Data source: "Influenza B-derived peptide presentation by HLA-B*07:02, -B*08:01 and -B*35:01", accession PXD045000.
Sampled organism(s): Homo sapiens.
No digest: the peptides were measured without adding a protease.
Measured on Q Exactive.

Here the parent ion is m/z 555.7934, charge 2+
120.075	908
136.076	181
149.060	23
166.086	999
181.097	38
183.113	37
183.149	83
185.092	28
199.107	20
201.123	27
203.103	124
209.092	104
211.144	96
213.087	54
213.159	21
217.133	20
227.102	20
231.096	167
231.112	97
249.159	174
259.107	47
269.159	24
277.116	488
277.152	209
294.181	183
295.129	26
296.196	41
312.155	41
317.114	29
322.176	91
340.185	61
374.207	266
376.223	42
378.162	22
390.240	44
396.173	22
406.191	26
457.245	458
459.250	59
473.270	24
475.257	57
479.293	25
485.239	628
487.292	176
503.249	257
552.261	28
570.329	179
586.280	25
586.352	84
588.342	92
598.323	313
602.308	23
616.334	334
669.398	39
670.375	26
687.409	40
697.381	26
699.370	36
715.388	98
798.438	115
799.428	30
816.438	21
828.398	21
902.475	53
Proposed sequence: EPIYIVTEF
Confidence: confident
Lower-ranked matches: nothing close
Elemental formula: C54H79N9O16
Calculated monoisotopic mass: 1109.5645 Da
Explained intensity: 67%
Observed mass: 1109.572 Da
Peak annotations:
136.076 Imm-Y
166.086 y1
183.113 int(VT-H2O)
183.149 int(PI-CO)
199.107 a2
201.123 int(VT)
203.103 int(TE-CO)
209.092 b2-H2O
211.144 int(PI)
213.087 int(TE-H2O)
213.159 int(IV)
227.102 b2
231.096 int(TE)
249.159 int(IY-CO)
277.116 y2-H2O
277.152 int(IY)
295.129 y2
322.176 b3-H2O
340.185 b3
374.207 int(PIY)
376.223 int(YIV)
378.162 y3-H2O
390.240 int(IYI)
396.173 y3
475.257 a4
485.239 b4-H2O
487.292 int(PIYI)
503.249 b4
588.342 a5
598.323 b5-H2O
616.334 b5
687.409 int(PIYIVT)
697.381 b6-H2O
798.438 b7-H2O
816.438 b7